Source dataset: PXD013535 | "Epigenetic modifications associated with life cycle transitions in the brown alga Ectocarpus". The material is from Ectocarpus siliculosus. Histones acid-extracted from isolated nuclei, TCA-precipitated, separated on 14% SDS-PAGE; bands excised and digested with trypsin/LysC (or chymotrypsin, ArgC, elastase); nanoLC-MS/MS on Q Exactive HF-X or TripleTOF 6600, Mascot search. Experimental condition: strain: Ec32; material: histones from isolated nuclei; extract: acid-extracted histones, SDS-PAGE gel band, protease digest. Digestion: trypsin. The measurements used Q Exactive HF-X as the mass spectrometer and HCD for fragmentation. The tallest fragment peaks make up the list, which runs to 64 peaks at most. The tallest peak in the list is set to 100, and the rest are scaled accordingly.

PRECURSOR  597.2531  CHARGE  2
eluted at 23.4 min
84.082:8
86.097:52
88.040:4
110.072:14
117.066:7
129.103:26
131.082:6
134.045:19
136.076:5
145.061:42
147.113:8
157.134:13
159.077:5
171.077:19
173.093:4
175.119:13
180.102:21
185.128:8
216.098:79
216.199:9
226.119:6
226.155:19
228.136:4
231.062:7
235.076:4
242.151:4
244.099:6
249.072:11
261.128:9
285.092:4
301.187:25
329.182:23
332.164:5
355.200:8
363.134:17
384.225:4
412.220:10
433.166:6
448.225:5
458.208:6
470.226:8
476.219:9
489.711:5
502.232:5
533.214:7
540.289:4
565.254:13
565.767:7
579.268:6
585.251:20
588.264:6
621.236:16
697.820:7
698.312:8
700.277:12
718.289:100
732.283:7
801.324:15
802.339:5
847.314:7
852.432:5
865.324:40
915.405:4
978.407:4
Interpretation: SGAIM[Oxidation]PKEDDD 99%
Modifications: oxidation on M5
Precursor error: -0.1 ppm
Share of listed intensity explained: 72%
Bonds covered: 7 of 10
Protein's organism: Ectocarpus siliculosus
Specificity: one end was not made by the enzyme
Residues the ladder does not order: S1-G2, K7-D9
Peak labels: y6 at 718.289 | b3 at 216.098 | immonium L/I at 86.097 | b2 at 145.061 | y7 at 865.324 | a4 at 301.187 | b4 at 329.182 | PKEDD internal at 585.251 | PK internal at 226.155 | y1 at 134.045 | y5 at 621.236 | y7-CH4SO at 801.324 | AI-CO internal at 157.134 | parent-CH4SO(2+) at 565.254 | y6-H2O at 700.277 | y2 at 249.072 | b5-CH4SO at 412.220 | b5 at 476.219 | IM[Oxidation] internal at 261.128 | PKE internal at 355.200 | immonium K-NH3 at 84.082 | PKED internal at 470.226 | AI internal at 185.128 | a2 at 117.066 | y2-H2O at 231.062 | y7-H2O at 847.314 | b5-H2O at 458.208 | y7(2+) at 433.166 | AIM[Oxidation] internal at 332.164 | y8(2+) at 489.711 | M[Oxidation]PKE internal at 502.232 | a5 at 448.225 | immonium D at 88.040 | y8 at 978.407 | GAI internal at 242.151